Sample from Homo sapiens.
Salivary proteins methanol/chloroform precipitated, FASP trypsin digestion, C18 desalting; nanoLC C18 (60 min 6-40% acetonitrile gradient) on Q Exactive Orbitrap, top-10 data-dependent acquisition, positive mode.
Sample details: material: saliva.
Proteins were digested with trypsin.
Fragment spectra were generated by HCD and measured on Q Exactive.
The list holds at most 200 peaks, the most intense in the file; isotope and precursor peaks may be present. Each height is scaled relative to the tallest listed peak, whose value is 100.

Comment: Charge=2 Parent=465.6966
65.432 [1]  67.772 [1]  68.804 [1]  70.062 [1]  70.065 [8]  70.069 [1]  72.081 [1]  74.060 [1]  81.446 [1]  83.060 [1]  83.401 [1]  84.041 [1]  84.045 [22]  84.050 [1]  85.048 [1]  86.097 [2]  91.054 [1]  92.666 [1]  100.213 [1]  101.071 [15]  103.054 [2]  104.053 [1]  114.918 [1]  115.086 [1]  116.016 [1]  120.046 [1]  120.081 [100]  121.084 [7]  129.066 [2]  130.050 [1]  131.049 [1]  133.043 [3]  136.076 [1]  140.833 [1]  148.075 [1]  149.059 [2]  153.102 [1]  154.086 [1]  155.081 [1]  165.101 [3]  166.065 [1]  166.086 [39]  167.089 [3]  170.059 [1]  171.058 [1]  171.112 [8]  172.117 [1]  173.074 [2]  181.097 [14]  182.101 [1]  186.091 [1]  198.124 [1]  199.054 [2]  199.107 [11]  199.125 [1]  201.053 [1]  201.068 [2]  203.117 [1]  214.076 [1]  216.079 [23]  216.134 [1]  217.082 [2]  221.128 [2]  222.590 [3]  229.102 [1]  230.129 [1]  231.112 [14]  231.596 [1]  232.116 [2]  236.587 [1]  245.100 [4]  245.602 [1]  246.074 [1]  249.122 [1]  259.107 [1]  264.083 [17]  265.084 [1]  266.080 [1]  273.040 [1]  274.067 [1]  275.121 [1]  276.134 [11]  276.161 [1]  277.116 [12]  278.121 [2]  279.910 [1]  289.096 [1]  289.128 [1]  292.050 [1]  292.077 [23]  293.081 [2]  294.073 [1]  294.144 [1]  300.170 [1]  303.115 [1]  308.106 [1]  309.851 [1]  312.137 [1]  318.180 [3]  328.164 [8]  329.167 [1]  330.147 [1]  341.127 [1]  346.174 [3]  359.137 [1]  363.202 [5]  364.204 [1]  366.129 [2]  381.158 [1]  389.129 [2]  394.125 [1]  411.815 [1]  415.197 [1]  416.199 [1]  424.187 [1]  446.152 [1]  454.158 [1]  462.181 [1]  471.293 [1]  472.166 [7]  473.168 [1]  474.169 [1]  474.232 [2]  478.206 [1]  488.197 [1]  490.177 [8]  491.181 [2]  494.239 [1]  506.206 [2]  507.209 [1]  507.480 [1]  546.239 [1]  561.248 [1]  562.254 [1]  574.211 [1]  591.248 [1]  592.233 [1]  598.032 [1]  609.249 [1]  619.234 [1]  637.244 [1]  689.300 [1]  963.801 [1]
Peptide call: C[+57.0215]MPTFQF
ID confidence: high, 90%
Molecular formula: C42H59N9O11S2
Theoretical neutral mass: 929.3775 Da
Source protein: Thioredoxin (TXN, P10599)
Observed mass: 929.379 Da
Termini: one end was not made by the enzyme
Order taken from the database: C1-M2
Annotated peaks:
70.07  immonium P
74.06  immonium T
84.05  immonium Q-NH3
85.05  immonium Q-NH3 M+1
101.07  immonium Q
104.05  immonium M
120.08  immonium F
121.08  immonium F M+1
133.04  a1
148.08  y1-H2O
166.09  y1
167.09  y1 M+1
171.11  int. PT-CO
172.12  int. PT-CO M+1
181.10  int. PT-H2O
182.10  int. PT-H2O M+1
199.11  int. PT
221.13  int. TF-CO
229.10  int. MP
231.11  int. TF-H2O
232.12  int. TF-H2O M+1
249.12  int. TF
264.08  a2
265.08  a2 M+1
274.07  b2-H2O
276.13  y2-H2O
277.12  y2-NH3
278.12  y2-NH3 M+1
292.08  b2
293.08  b2 M+1
294.14  y2
312.14  int. MPT-H2O
328.16  int. PTF-H2O
329.17  int. PTF-H2O M+1
330.15  int. MPT
346.17  int. PTF
389.13  b3
424.19  y3-NH3
462.18  a4
472.17  b4-H2O
473.17  b4-H2O M+1
474.17  b4-H2O M+2
474.23  int. PTFQ
490.18  b4
491.18  b4 M+1
609.25  a5
619.23  b5-H2O
637.24  b5